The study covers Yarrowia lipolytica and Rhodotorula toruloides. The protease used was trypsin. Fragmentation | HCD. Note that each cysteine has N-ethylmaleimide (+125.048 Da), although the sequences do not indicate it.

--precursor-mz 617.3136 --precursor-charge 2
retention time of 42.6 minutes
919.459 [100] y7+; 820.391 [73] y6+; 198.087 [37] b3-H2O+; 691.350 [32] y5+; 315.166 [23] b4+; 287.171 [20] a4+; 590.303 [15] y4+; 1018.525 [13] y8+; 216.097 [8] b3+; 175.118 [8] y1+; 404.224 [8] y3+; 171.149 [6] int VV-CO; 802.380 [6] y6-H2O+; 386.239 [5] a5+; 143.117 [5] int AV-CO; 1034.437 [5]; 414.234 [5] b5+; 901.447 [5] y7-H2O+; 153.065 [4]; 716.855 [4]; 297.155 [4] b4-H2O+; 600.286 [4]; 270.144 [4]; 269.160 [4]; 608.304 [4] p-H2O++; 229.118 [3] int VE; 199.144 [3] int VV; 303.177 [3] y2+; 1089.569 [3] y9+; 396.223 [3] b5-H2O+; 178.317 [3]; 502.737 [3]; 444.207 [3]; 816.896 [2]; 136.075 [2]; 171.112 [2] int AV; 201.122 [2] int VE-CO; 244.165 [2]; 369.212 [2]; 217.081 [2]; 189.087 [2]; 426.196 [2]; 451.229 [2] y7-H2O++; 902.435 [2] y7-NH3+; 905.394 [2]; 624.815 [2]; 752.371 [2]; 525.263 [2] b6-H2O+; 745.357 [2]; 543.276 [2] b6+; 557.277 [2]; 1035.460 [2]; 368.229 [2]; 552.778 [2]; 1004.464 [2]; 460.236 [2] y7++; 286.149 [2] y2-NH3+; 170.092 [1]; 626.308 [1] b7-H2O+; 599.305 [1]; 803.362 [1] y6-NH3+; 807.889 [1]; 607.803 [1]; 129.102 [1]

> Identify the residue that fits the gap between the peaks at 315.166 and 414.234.
A residue mass of 99.068, that of valine (V), matches the observed gap of 99.068.

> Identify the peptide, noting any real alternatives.
* GSAVVETWTQR, firm

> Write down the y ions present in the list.
y1, y2, y3, y4, y5, y6, y7, y8 and y9.

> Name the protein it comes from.
Capsule protein, glycosyltransferase family 69 protein (Rt10032_c02g1112, A0A511KAS6, Rhodotorula toruloides), residues 79 to 89 (not unique: other genes encoding it, 2).

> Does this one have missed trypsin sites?
Count: 0.